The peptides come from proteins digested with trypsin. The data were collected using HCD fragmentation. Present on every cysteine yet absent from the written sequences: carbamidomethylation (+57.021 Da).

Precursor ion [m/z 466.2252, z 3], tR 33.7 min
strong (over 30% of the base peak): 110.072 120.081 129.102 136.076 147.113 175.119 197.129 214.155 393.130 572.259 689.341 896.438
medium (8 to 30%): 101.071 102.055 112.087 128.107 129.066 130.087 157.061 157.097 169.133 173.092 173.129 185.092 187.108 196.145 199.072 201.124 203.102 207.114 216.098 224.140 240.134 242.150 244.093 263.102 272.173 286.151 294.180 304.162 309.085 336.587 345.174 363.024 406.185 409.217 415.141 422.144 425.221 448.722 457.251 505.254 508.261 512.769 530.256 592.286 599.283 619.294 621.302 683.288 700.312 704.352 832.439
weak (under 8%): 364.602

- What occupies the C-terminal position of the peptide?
  Lysine (K)

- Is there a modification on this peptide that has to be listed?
  Yes, it is modified: oxidation on M8.

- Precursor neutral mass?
  The expression (m/z − 1.00728) × 3 evaluates to 1395.654 Da.

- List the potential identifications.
  NEEKPVQM[+15.9949]MFK [95%]; alternatively NEEKPVQMM[+15.9949]FK [5%]

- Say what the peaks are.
  y1 147.113, y2 294.180, y3 425.221, y4 572.259, y5 700.312, y7 896.438, y7^2 448.722, y8^2 512.769, b2 244.093, y1-H2O 129.102, y1-NH3 130.087, y4-CH4SO 508.261, y5-NH3 683.288, y7-CH4SO 832.439, a2 216.098, imm Q 101.071, imm E 102.055, imm F 120.081

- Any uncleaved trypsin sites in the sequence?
  Zero missed sites.

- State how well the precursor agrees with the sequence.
  The calculated m/z equals 466.2248; accordingly, the error equals +0.8 ppm.

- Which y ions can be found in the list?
  y1, y2, y3, y4, y5, y7 and y8.